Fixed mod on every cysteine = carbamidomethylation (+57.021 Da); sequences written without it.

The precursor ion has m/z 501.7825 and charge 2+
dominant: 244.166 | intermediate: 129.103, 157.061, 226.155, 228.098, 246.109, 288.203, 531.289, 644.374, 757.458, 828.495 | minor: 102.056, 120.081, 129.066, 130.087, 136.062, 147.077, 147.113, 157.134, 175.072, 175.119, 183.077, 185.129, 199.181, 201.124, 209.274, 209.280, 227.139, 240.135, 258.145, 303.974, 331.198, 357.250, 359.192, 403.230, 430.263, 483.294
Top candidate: SSALLQDLR
Probability: 0.99
Alternative assignments: none in contention
PTMs: none
Elemental formula: C42H75N13O15
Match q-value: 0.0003
Source protein: MAP kinase-activating death domain protein (Madd, Q80U28)
Location: 236-244
Order not fixed by the main ion series: none
Peak annotations: a2 (147.077); b2-H2O (157.061); int AL-CO (157.134); b2 (175.072); y1 (175.119); int AL (185.129); b3-H2O (228.098); b3 (246.109); y2 (288.203); a4 (331.198); b4 (359.192); y3 (403.230); y4 (531.289); y5 (644.374); y6 (757.458); y7 (828.495)

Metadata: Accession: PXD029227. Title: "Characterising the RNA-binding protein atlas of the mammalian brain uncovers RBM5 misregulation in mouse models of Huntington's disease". Organism(s): Mus musculus. The study develops brain-pCLAP, a UV cross-linking and oligo(dT) pull-down workflow that identifies RNA-binding proteins and their RNA-binding regions in mouse brain. In these runs, one hemisphere of each wild-type mouse brain was UV cross-linked and the other was left un-cross-linked as background control. Four mice were used. Protease for the digest: trypsin. Peptide fragmentation: HCD.